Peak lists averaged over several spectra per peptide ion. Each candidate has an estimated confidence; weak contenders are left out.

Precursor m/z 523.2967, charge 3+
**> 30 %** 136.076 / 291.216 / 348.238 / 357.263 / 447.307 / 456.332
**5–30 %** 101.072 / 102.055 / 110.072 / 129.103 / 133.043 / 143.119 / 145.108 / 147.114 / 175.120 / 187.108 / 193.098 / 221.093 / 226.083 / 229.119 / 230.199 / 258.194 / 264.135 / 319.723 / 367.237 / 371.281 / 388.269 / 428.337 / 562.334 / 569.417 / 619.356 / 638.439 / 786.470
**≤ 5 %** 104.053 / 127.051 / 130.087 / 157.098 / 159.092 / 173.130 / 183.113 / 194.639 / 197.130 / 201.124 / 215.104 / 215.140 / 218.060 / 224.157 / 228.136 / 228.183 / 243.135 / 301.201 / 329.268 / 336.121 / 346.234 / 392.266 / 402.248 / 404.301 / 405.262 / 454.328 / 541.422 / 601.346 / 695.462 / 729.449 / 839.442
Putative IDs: {"(itraq4)-IVVIC(cam)GYGDVGK(itraq4)": "99%"}
Elemental formula: C65[13C]6H118N16[15N]2O19S; Calculated monoisotopic mass: 1566.8683 Da; Explained intensity: 76%; Backbone bonds with an ion: 11 of 11; Protein: Adenosylhomocysteinase (PFE1050w, P50250); Taxon: Plasmodium falciparum; Residues the ladder does not order: none
Fragment ions:
| m/z | ion |
|---|---|
| 129.103 | int(VG-CO) |
| 133.043 | imm(C(cam)) |
| 136.076 | imm(Y) |
| 145.108 | intact tag |
| 157.098 | int(VG) |
| 187.108 | int(DV-CO) |
| 193.098 | int(GY-CO) |
| 215.104 | int(DV) |
| 218.060 | int(C(cam)G) |
| 221.093 | int(GY) |
| 224.157 | y3++ |
| 230.199 | a1 |
| 258.194 | b1 |
| 291.216 | y1 |
| 329.268 | a2 |
| 336.121 | int(YGD) |
| 348.238 | y2 |
| 357.263 | b2 |
| 428.337 | a3 |
| 447.307 | y3 |
| 456.332 | b3 |
| 541.422 | a4 |
| 562.334 | y4 |
| 569.417 | b4 |
| 601.346 | y5-H2O |
| 619.356 | y5 |
| 729.449 | b5 |
| 786.470 | b6 |
| 839.442 | y7 |

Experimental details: The biological material was derived from Plasmodium falciparum. How were the ions fragmented? By HCD.